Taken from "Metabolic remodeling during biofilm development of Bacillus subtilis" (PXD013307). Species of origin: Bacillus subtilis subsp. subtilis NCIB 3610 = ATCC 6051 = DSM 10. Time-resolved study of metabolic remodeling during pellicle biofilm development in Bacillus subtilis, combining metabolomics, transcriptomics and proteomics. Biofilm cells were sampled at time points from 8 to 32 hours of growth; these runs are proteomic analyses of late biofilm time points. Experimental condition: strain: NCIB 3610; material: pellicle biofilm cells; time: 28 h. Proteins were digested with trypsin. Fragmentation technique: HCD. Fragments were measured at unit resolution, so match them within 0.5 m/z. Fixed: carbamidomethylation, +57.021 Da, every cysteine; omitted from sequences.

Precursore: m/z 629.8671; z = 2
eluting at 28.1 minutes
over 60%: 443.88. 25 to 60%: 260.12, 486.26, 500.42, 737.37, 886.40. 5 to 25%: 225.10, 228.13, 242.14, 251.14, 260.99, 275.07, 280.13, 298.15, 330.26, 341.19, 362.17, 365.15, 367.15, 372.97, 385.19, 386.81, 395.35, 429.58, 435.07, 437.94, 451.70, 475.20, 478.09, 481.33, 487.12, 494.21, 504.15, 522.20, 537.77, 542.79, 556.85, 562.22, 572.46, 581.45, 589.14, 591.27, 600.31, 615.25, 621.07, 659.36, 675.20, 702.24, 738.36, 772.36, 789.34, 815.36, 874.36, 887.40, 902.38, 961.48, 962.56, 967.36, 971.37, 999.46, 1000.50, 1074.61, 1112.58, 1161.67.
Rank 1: PSISHHLNILK
Conf.: 0.99
Molecular formula: C57H95N17O15; Precursor error: +0.2 ppm; Share of listed intensity explained: 65%; Cleavages seen: 10 of 10; Taxon: Bacillus subtilis
Assignments: 260.12 y2; 600.31 y5; 737.37 y6; 874.36 y7; 437.94 y7^2+; 961.48 y8; 481.33 y8^2+; 1074.61 y9; 537.77 y9^2+; 1161.67 y10; 581.45 y10^2+; 298.15 b3; 385.19 b4; 522.20 b5; 659.36 b6; 772.36 b7; 386.81 b7^2+; 886.40 b8; 443.88 b8^2+; 999.46 b9; 500.42 b9^2+; 1112.58 b10; 556.85 b10^2+; 242.14 y2-18; 280.13 b3-18; 367.15 b4-18; 504.15 b5-18; 494.21 a5; 971.37 a9; 621.07 precursor-18^2+; 738.36 y6 13C; 887.40 b8 13C; 962.56 y8 13C; 1000.50 b9 13C